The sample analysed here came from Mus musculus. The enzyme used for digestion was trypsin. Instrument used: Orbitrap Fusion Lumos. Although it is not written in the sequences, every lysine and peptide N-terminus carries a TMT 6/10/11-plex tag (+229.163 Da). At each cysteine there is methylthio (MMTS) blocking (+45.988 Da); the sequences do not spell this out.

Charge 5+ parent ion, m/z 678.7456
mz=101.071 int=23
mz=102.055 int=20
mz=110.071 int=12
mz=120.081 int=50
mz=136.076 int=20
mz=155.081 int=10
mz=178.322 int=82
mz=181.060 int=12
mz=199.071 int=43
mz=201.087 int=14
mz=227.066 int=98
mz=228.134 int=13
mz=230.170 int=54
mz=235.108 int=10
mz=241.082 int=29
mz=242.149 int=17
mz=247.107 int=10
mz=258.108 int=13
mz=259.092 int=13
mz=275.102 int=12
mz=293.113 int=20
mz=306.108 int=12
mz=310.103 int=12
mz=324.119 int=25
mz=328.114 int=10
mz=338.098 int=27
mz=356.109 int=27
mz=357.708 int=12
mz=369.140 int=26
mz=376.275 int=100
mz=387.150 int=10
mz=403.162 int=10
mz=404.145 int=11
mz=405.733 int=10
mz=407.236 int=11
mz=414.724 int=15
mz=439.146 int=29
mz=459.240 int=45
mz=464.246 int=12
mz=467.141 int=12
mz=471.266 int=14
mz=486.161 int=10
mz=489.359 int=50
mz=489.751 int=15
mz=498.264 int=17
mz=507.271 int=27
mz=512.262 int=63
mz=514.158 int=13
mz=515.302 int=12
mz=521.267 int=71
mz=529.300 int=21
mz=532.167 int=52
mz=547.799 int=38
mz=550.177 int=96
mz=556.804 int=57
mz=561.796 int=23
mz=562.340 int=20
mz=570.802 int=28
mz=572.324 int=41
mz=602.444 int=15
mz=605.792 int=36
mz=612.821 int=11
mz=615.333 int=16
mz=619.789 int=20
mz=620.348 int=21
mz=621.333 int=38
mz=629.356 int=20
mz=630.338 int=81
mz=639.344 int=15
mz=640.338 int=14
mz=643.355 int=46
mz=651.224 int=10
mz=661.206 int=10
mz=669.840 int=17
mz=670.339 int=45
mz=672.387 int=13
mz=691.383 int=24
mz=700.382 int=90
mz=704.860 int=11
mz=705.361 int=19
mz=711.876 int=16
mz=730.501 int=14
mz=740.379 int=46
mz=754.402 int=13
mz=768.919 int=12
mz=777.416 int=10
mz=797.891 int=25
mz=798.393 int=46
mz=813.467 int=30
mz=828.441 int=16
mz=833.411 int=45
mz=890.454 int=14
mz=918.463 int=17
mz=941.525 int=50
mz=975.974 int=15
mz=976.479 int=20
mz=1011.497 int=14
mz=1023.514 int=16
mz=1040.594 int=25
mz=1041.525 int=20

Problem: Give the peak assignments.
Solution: 376.275 y1, 489.359 y2, 602.444 y3, 730.501 y4, 640.338 y8^2, 704.860 y9^2, 740.379 y10^2, 797.891 y11^2, 833.411 y12^2, 918.463 y14^2, 975.974 y15^2, 1011.497 y16^2, 459.240 b2, 572.324 b3, 700.382 b4, 813.467 b5, 941.525 b6, 1040.594 b7, 672.387 a4, 242.149 internal-GLA, 258.108 internal-ADA, 387.150 internal-AEAD, 550.177 internal-ERCD, 101.071 imm. Q, 102.055 imm. E, 230.170 tag ion, 705.361 y9^2+i, 798.393 y11^2+i, 976.479 y15^2+i

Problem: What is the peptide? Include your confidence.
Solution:
- NDLQLQVQAEADGLADAEERCDQLIK [0.99]

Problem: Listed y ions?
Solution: y1, y2, y3, y4, y8, y9, y10, y11, y12, y14, y15 and y16.

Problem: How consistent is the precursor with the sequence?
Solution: m/z (calc) = 678.7474; error = -2.7 ppm.